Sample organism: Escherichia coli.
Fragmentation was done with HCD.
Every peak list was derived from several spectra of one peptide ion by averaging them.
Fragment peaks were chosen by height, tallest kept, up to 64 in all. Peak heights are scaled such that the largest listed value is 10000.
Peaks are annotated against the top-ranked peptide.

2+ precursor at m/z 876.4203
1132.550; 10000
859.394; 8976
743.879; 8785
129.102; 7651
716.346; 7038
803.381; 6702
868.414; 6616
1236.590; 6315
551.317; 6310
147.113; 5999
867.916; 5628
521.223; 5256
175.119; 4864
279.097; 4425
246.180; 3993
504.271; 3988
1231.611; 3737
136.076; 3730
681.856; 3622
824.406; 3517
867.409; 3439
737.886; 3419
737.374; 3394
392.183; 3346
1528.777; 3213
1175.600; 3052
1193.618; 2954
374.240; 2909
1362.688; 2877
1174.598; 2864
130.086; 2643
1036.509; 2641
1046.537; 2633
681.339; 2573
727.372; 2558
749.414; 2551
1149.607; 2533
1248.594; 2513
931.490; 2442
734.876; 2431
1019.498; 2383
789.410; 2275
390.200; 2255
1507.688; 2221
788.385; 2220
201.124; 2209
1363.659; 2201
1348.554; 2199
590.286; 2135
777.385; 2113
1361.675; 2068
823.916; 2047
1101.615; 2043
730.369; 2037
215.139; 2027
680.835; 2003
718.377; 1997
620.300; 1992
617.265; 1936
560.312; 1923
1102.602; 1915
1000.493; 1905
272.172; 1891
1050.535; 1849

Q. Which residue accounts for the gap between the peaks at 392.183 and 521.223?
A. The separation is 129.040, consistent with glutamate (E) at residue mass 129.043.

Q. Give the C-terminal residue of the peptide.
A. The residue is lysine (K).

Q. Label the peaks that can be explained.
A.
129.10	y1-H2O
130.09	y1-NH3
136.08	Imm-Y
147.11	y1
246.18	y2
279.10	b2
392.18	b3
504.27	y4
521.22	b4
620.30	b5
680.84	y12²⁺
681.34	y12²⁺+i
716.35	y6
737.37	y13²⁺
737.89	y13²⁺+i
803.38	y7
867.41	prec-H2O²⁺
867.92	prec-NH3²⁺
868.41	prec-NH3²⁺+i
931.49	y8
1019.50	b9-NH3
1036.51	b9
1132.55	y10
1231.61	y11
1248.59	b11

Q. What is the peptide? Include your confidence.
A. YDIEVSNKSPDEEVK (confidence 99%)